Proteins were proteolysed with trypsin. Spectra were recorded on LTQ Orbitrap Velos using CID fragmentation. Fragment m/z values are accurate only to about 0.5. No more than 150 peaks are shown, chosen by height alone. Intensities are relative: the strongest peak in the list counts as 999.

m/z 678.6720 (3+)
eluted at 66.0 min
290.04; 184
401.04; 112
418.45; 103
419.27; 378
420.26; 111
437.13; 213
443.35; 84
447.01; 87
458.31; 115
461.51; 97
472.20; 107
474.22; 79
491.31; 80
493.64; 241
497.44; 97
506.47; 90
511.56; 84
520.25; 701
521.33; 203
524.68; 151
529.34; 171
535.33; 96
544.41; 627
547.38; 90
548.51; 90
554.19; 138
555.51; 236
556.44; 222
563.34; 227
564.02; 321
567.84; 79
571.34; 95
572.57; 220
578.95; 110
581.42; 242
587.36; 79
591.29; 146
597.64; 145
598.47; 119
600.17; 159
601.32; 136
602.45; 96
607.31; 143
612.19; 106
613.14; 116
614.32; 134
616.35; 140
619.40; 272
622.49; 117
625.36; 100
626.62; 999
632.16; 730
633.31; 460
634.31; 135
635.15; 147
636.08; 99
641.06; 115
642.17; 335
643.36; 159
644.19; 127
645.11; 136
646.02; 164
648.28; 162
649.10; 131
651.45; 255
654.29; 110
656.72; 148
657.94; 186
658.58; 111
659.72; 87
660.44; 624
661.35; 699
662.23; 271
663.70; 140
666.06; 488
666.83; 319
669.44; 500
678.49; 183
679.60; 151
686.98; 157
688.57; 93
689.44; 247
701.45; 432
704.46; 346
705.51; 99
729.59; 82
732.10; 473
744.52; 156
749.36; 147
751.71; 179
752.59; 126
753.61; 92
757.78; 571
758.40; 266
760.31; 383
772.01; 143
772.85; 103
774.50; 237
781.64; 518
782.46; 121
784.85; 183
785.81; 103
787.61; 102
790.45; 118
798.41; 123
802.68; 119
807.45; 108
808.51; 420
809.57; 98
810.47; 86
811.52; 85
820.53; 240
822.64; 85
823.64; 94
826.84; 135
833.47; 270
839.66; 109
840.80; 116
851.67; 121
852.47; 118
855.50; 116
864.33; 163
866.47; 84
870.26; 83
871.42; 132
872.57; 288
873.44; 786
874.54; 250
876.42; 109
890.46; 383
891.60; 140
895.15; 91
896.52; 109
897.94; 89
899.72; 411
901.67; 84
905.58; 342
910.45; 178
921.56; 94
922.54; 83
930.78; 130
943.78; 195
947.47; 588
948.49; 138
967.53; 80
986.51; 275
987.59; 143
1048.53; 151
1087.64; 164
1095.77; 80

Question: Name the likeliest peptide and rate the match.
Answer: AM[+15.9949]IEDIAILTGGEAITEDR
Est. probability: 99%

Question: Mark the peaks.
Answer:
ion	m/z
y3	419.27
y3 isotope	420.26
y9 2+	474.22
y4	520.25
y4 isotope	521.33
b10 2+	544.41
b11-H2O 2+	564.02
y11 2+	581.42
y5	633.31
y5 isotope	634.31
b13 2+	666.06
b14 2+	701.45
y6	704.46
y6 isotope	705.51
b15 2+	757.78
b7	760.31
y15 2+	787.61
b16 2+	808.51
y7	833.47
b8-H2O	855.50
b8	873.44
b8 isotope	874.54
y8	890.46
y8 isotope	891.60
y9	947.47
y9 isotope	948.49
b9	986.51
b9 isotope	987.59
y10	1048.53
b10	1087.64

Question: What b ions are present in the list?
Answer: b7, b8, b9, b10, b13, b14, b15 and b16.

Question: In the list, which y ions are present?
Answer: y3, y4, y5, y6, y7, y8, y9, y10, y11 and y15.

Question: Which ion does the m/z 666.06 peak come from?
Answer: The ion at m/z 666.06 is b13 2+, corresponding to the first 13 residues (AMIEDIAILTGGE), charge 2+.